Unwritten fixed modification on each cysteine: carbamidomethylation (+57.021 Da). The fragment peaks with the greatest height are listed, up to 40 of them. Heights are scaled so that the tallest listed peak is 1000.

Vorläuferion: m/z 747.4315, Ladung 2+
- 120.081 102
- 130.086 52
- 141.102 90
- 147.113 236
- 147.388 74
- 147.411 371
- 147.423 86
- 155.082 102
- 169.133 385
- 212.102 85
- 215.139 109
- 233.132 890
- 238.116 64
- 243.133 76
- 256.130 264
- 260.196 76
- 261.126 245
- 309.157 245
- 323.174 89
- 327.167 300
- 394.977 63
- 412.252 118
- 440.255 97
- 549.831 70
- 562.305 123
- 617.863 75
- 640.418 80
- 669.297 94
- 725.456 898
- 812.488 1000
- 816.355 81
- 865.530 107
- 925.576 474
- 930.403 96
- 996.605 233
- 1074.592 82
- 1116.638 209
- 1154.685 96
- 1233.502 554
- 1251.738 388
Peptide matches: {"LEPGTAISPPSAILK": "99%"}
Mods: none
Chemical formula: C68H116N16O21
Calculated mass: 1492.8501 Da
Precursor error: -1.1 ppm
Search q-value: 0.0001
From protein: Uncharacterized protein LOC113504249 (LOC113504249, A0A7E5WNC8)
Protein's organism: Trichoplusia ni
Precursor neutral mass: 1492.848 Da
Order taken from the database: L1-E2, G4-T5, P9-I13
Labelled peaks: [(147.113, "y1"), (260.196, "y2"), (725.456, "y7"), (812.488, "y8"), (925.576, "y9"), (996.605, "y10"), (1154.685, "y12"), (1251.738, "y13"), (243.133, "b2"), (130.086, "y1-NH3"), (617.863, "y13-NH3²⁺"), (215.139, "a2"), (155.082, "internal PG"), (256.130, "internal PGT"), (327.167, "internal PGTA")]

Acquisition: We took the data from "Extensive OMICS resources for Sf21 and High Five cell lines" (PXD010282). Species in the dataset: Spodoptera frugiperda and Trichoplusia ni. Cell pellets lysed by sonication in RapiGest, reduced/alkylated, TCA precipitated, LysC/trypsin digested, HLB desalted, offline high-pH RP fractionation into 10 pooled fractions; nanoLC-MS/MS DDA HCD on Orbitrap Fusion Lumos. enzyme=trypsin. Fragment peaks have been charge-reduced to 1+ wherever their charge could be determined.